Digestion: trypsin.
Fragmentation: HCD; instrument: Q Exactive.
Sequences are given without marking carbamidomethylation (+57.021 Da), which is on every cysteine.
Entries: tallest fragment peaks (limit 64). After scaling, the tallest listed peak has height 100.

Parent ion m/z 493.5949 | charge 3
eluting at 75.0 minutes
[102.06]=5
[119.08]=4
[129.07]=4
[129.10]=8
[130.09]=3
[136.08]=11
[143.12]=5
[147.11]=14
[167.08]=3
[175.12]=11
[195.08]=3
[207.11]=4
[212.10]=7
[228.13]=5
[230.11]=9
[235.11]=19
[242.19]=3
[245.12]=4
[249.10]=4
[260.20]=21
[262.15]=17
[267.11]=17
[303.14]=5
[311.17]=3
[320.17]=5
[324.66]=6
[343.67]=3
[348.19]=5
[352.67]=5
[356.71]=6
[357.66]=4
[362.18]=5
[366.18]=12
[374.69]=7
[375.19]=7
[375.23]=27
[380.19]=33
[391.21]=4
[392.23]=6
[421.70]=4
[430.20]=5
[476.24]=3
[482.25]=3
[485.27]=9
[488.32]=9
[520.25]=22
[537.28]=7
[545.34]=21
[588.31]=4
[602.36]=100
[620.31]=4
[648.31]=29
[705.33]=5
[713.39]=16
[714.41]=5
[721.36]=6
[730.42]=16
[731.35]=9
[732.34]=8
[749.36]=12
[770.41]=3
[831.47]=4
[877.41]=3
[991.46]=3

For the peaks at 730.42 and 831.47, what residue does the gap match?
They sit 101.05 apart, and that matches threonine (T) (residue mass 101.05).

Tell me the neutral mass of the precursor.
It is 1477.763 Da, since (m/z − 1.00728) × 3 gives that value.

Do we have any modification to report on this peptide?
No, nothing to report.

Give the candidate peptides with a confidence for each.
  YRAEQTQGGLISR (confidence 99%)

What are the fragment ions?
175.12 y1
262.15 y2
375.23 y3
488.32 y4
545.34 y5
602.36 y6
730.42 y7
831.47 y8
320.17 b2
391.21 b3
520.25 b4
648.31 b5
324.66 b5++
749.36 b6
877.41 b7
991.46 b9
245.12 y2-NH3
713.39 y7-NH3
356.71 y7-H2O++
303.14 b2-NH3
731.35 b6-H2O
732.34 b6-NH3
366.18 b6-H2O++
430.20 b7-H2O++
620.31 a5
721.36 a6
212.10 internal QT-H2O
228.13 internal GGL
230.11 internal QT
102.06 imm E
136.08 imm Y

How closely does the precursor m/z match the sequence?
Calculated m/z: 493.5952; error: -0.6 ppm.

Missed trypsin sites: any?
1 (after R2).

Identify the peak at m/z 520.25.
You are looking at b4 at m/z 520.25, which corresponds to the first 4 residues (YRAE), charge 1+.